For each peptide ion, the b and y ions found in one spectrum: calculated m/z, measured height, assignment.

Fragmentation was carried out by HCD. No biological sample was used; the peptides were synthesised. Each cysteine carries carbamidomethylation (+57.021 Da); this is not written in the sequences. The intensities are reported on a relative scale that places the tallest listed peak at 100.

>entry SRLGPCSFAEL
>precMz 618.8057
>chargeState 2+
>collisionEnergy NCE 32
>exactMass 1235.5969
132.102 | 28 = y(1)
244.140 | 13 = b(2)
261.145 | 10 = y(2)
332.182 | 4 = y(3)
336.168 | 3 = b(6)(2+)
357.224 | 5 = b(3)
379.684 | 11 = b(7)(2+)
414.246 | 9 = b(4)
453.219 | 16 = b(8)(2+)
488.737 | 22 = b(9)(2+)
511.299 | 2 = b(5)
553.258 | 8 = b(10)(2+)
671.329 | 22 = b(6)
758.361 | 43 = b(7)
823.365 | 2 = y(7)
905.430 | 66 = b(8)
976.467 | 100 = b(9)
1105.510 | 61 = b(10)

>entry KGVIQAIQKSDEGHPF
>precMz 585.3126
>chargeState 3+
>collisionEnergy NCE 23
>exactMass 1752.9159
166.086 | 3 = y(1)
186.124 | 1 = b(2)
263.139 | 100 = y(2)
285.192 | 3 = b(3)
299.190 | 2 = b(6)(2+)
355.732 | 2 = b(7)(2+)
394.664 | 3 = y(7)(2+)
398.276 | 5 = b(4)
400.198 | 1 = y(3)
419.761 | 1 = b(8)(2+)
457.219 | 5 = y(4)
458.712 | 6 = y(8)(2+)
483.808 | 2 = b(9)(2+)
522.741 | 4 = y(9)(2+)
526.335 | 3 = b(5)
527.324 | 5 = b(10)(2+)
584.838 | 29 = b(11)(2+)
597.372 | 11 = b(6)
614.801 | 3 = y(11)(2+)
649.359 | 6 = b(12)(2+)
677.870 | 2 = b(13)(2+)
678.831 | 4 = y(12)(2+)
701.289 | 4 = y(6)
710.456 | 9 = b(7)
735.373 | 5 = y(13)(2+)
746.399 | 89 = b(14)(2+)
784.907 | 3 = y(14)(2+)
788.321 | 13 = y(7)
794.926 | 1 = b(15)(2+)
813.418 | 33 = y(15)(2+)
838.515 | 8 = b(8)
916.416 | 5 = y(8)
966.609 | 1 = b(9)
1044.474 | 2 = y(9)
1354.733 | 1 = b(13)

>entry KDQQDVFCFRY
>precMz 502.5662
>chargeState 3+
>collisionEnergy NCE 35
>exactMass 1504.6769
182.081 | 6 = y(1)
243.129 | 1 = y(3)(2+)
244.129 | 9 = b(2)
250.627 | 2 = b(4)(2+)
308.140 | 8 = b(5)(2+)
323.144 | 7 = y(4)(2+)
338.182 | 8 = y(2)
372.188 | 9 = b(3)
396.679 | 8 = y(5)(2+)
485.251 | 44 = y(3)
500.246 | 9 = b(4)
615.273 | 86 = b(5)
645.281 | 100 = y(4)
714.342 | 26 = b(6)
792.350 | 87 = y(5)
861.410 | 4 = b(7)
891.418 | 4 = y(6)
1006.445 | 2 = y(7)

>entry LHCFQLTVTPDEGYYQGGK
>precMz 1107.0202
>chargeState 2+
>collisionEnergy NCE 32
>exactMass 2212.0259
147.113 | 4 = y(1)
204.134 | 6 = y(2)
251.150 | 100 = b(2)
261.156 | 32 = y(3)
389.214 | 23 = y(4)
411.181 | 68 = b(3)
552.278 | 33 = y(5)
558.249 | 14 = b(4)
686.308 | 43 = b(5)
715.341 | 11 = y(6)
772.362 | 29 = y(7)
799.392 | 28 = b(6)
900.440 | 13 = b(7)
901.405 | 32 = y(8)
999.508 | 11 = b(8)
1016.432 | 7 = y(9)
1050.478 | 9 = y(18)(2+)
1100.556 | 11 = b(9)
1113.485 | 91 = y(10)
1214.532 | 52 = y(11)
1313.601 | 19 = y(12)
1414.649 | 27 = y(13)
1498.699 | 3 = b(13)
1527.733 | 12 = y(14)
1655.791 | 5 = y(15)
1661.763 | 4 = b(14)
1802.859 | 8 = y(16)
1962.890 | 4 = y(17)

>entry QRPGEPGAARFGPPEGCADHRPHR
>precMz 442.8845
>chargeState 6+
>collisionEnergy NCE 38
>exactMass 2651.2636
175.119 | 49 = y(1)
284.646 | 4 = b(5)(2+)
285.167 | 11 = b(2)
312.178 | 2 = y(2)
351.699 | 100 = y(5)(2+)
397.201 | 2 = b(8)(2+)
409.231 | 33 = y(3)
439.241 | 11 = b(4)
444.731 | 7 = y(7)(2+)
553.257 | 21 = y(9)(2+)
568.284 | 25 = b(5)
612.815 | 10 = b(12)(2+)
617.778 | 5 = y(10)(2+)
644.312 | 3 = y(17)(3+)
663.319 | 5 = y(18)(3+)
666.305 | 11 = y(11)(2+)
702.391 | 7 = y(5)

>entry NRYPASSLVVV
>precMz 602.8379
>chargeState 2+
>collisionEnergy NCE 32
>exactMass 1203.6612
118.086 | 9 = y(1)
217.155 | 34 = y(2)
301.656 | 5 = b(5)(2+)
388.688 | 9 = b(7)(2+)
434.215 | 5 = b(3)
445.230 | 9 = b(8)(2+)
689.337 | 4 = b(6)
776.369 | 56 = b(7)
889.453 | 100 = b(8)
988.521 | 90 = b(9)
1087.589 | 7 = b(10)

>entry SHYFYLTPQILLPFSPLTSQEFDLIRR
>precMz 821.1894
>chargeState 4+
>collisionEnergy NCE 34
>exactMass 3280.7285
175.119 | 10 = y(1)
225.098 | 11 = b(2)
279.198 | 1 = y(4)(2+)
331.220 | 1 = y(2)
388.162 | 11 = b(3)
406.192 | 1 = b(6)(2+)
410.245 | 1 = y(6)(2+)
444.304 | 1 = y(3)
456.716 | 1 = b(7)(2+)
492.272 | 1 = y(12)(3+)
505.243 | 1 = b(8)(2+)
521.283 | 1 = y(13)(3+)
535.230 | 7 = b(4)
538.796 | 1 = y(8)(2+)
557.388 | 11 = y(4)
569.272 | 7 = b(9)(2+)
582.312 | 1 = y(9)(2+)
602.656 | 5 = y(15)(3+)
625.814 | 7 = b(10)(2+)
632.836 | 2 = y(10)(2+)
640.351 | 1 = y(16)(3+)
672.415 | 1 = y(5)
682.356 | 2 = b(11)(2+)
689.378 | 1 = y(11)(2+)
698.293 | 8 = b(5)
737.904 | 11 = y(12)(2+)
738.898 | 3 = b(12)(2+)
781.420 | 11 = y(13)(2+)
790.778 | 1 = y(20)(3+)
811.377 | 9 = b(6)
819.484 | 1 = y(6)
854.954 | 7 = y(14)(2+)
903.481 | 100 = y(15)(2+)
904.475 | 42 = b(15)(2+)
912.425 | 20 = b(7)
948.526 | 1 = y(7)
960.023 | 16 = y(16)(2+)
1009.478 | 1 = b(8)
1016.565 | 12 = y(17)(2+)
1073.107 | 5 = y(18)(2+)
1137.136 | 1 = y(19)(2+)
1137.536 | 11 = b(9)
1163.617 | 1 = y(9)
1185.663 | 2 = y(20)(2+)
1250.620 | 5 = b(10)
1264.664 | 1 = y(10)
1363.704 | 2 = b(11)
1474.801 | 1 = y(12)
1476.789 | 1 = b(12)

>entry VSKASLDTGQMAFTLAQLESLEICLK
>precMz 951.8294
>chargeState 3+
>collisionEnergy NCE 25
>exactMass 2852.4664
147.113 | 7 = y(1)
260.197 | 7 = y(2)
420.228 | 45 = y(3)
473.272 | 4 = b(5)
533.312 | 28 = y(4)
586.356 | 5 = b(6)
595.298 | 4 = b(12)(2+)
652.350 | 4 = y(11)(2+)
662.354 | 34 = y(5)
668.832 | 3 = b(13)(2+)
701.383 | 6 = b(7)
719.356 | 10 = b(14)(2+)
759.416 | 6 = y(13)(2+)
775.438 | 17 = y(6)
775.898 | 6 = b(15)(2+)
802.430 | 12 = b(8)
811.416 | 12 = b(16)(2+)
862.470 | 58 = y(7)
875.446 | 20 = b(17)(2+)
931.988 | 16 = b(18)(2+)
987.511 | 15 = b(10)
991.513 | 100 = y(8)
996.509 | 3 = b(19)(2+)
1040.025 | 6 = b(20)(2+)
1104.597 | 64 = y(9)
1118.551 | 9 = b(11)
1161.088 | 3 = b(22)(2+)
1189.588 | 19 = b(12)
1232.656 | 47 = y(10)
1303.693 | 53 = y(11)
1336.657 | 15 = b(13)
1416.777 | 9 = y(12)
1437.704 | 9 = b(14)
1517.824 | 15 = y(13)
1550.788 | 5 = b(15)
1621.825 | 8 = b(16)
1664.893 | 4 = y(14)

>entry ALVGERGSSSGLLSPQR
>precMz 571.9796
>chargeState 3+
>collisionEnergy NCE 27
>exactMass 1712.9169
175.119 | 2 = y(1)
185.128 | 23 = b(2)
200.619 | 4 = y(3)(2+)
244.135 | 3 = y(4)(2+)
284.197 | 4 = b(3)
300.677 | 4 = y(5)(2+)
303.178 | 1 = y(2)
341.218 | 1 = b(4)
357.219 | 1 = y(6)(2+)
400.230 | 21 = y(3)
472.743 | 1 = b(10)(2+)
487.262 | 47 = y(4)
501.254 | 5 = b(11)(2+)
557.796 | 6 = b(12)(2+)
600.346 | 37 = y(5)
614.338 | 2 = b(13)(2+)
622.839 | 2 = y(12)(2+)
626.362 | 1 = b(6)
657.854 | 2 = b(14)(2+)
687.360 | 3 = y(13)(2+)
713.430 | 4 = y(6)
715.871 | 53 = y(14)(2+)
765.405 | 100 = y(15)(2+)
770.452 | 6 = y(7)
821.947 | 2 = y(16)(2+)
857.448 | 3 = b(9)
944.480 | 4 = b(10)
1001.501 | 18 = b(11)
1088.569 | 1 = y(11)
1114.585 | 17 = b(12)
1227.669 | 1 = b(13)

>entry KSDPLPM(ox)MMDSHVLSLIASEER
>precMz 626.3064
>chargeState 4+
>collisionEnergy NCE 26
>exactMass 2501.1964
175.119 | 8 = y(1)
296.140 | 9 = y(5)(2+)
304.162 | 9 = y(2)
319.679 | 9 = b(6)(2+)
331.161 | 7 = b(3)
352.682 | 8 = y(6)(2+)
393.197 | 7 = b(7)(2+)
428.214 | 9 = b(4)
433.204 | 6 = y(3)
520.236 | 51 = y(4)
541.298 | 36 = b(5)
591.273 | 100 = y(5)
654.643 | 30 = y(17)(3+)
693.796 | 6 = b(12)(2+)
704.357 | 26 = y(6)
728.376 | 7 = y(13)(2+)
743.330 | 8 = b(13)(2+)
793.896 | 12 = y(14)(2+)
799.872 | 6 = b(14)(2+)
843.388 | 55 = b(15)(2+)
859.416 | 6 = y(15)(2+)
899.930 | 66 = b(16)(2+)
904.473 | 13 = y(8)
956.472 | 21 = b(17)(2+)
981.460 | 6 = y(17)(2+)
991.991 | 6 = b(18)(2+)
1017.557 | 10 = y(9)

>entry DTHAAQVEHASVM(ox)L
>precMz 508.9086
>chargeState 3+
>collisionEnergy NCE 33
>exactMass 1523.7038
132.102 | 40 = y(1)
217.082 | 4 = b(2)
279.137 | 10 = y(2)
312.640 | 2 = b(6)(2+)
354.141 | 22 = b(3)
362.175 | 1 = b(7)(2+)
378.206 | 1 = y(3)
425.178 | 19 = b(4)
426.696 | 1 = b(8)(2+)
465.238 | 1 = y(4)
495.225 | 36 = b(9)(2+)
496.215 | 12 = b(5)
530.744 | 42 = b(10)(2+)
574.260 | 100 = b(11)(2+)
623.794 | 19 = b(12)(2+)
697.312 | 9 = b(13)(2+)
705.346 | 2 = y(13)(2+)
723.342 | 6 = b(7)
852.385 | 8 = b(8)
989.444 | 1 = b(9)
1060.481 | 1 = b(10)
1147.513 | 1 = b(11)